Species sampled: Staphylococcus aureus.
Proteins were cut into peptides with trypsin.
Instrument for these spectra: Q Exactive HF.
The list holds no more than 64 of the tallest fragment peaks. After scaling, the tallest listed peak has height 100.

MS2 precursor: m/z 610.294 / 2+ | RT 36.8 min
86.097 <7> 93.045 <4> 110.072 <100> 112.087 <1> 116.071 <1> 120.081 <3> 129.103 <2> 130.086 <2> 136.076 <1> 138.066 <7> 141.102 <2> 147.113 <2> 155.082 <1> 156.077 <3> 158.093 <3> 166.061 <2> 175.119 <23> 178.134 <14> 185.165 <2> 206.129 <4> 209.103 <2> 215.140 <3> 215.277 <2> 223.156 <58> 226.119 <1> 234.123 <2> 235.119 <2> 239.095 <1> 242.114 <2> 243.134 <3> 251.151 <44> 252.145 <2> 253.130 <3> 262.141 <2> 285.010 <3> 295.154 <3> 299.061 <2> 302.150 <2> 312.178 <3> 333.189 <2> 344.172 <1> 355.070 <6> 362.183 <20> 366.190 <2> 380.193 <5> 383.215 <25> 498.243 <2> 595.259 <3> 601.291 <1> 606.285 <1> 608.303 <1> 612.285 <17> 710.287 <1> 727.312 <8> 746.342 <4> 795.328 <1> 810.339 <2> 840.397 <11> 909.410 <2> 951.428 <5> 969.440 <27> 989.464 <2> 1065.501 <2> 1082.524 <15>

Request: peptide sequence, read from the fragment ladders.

Since the precursor at m/z 610.294 has charge 2+, its neutral mass is 1218.573 Da.

y ladder, starting at 19.018 for water plus a proton, read from the C-terminus:
y1 175.119: +156.101 = R
y2 312.178: +137.059 = H
y3 383.215: +71.037 = A
y4 498.243: +115.028 = D
y5 612.285: +114.042 = N
y6 727.312: +115.027 = D
y7 840.397: +113.085 = L/I
y8 969.440: +129.043 = E
y9 1082.524: +113.084 = L/I
What is left from the last y ion to MH+: 137.06 = H

b ions in order from the N-terminus, measured from a proton (1.007):
b2 251.151: +250.144 = a gap that may be H + L/I (this step gives no order)
b3 380.193: +129.042 = E
b5 608.303: +228.110 = a gap that may be D + L/I, or E + V, or M + P (this step gives no order)

The assignment is HLEIDNDAHR, and calculation gives its mass as 1218.574 Da. Note that the steps do not separate L from I.

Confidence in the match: 0.99
Labelled peaks: immonium L/I = 86.097 | immonium H = 110.072 | immonium R-NH3 = 112.087 | y1-NH3 = 158.093 | y1 = 175.119 | AH internal = 209.103 | LE-CO internal = 215.140 | a2 = 223.156 | LE internal = 243.134 | b2 = 251.151 | y2-NH3 = 295.154 | y2 = 312.178 | b3-H2O = 362.183 | y3-NH3 = 366.190 | b3 = 380.193 | y3 = 383.215 | y4 = 498.243 | y5-NH3 = 595.259 | parent-H2O++ = 601.291 | b5 = 608.303 | y5 = 612.285 | y6-NH3 = 710.287 | y6 = 727.312 | y7 = 840.397 | y8-H2O = 951.428 | y8 = 969.440 | y9-NH3 = 1065.501 | y9 = 1082.524
Looks chimeric with: APGSVGM[+15.9949]ASDASR/2 at m/z 611.28, with b3 = 226.119 | y3 = 333.189 | y6 = 606.285 | y8 = 810.339 | y9 = 909.410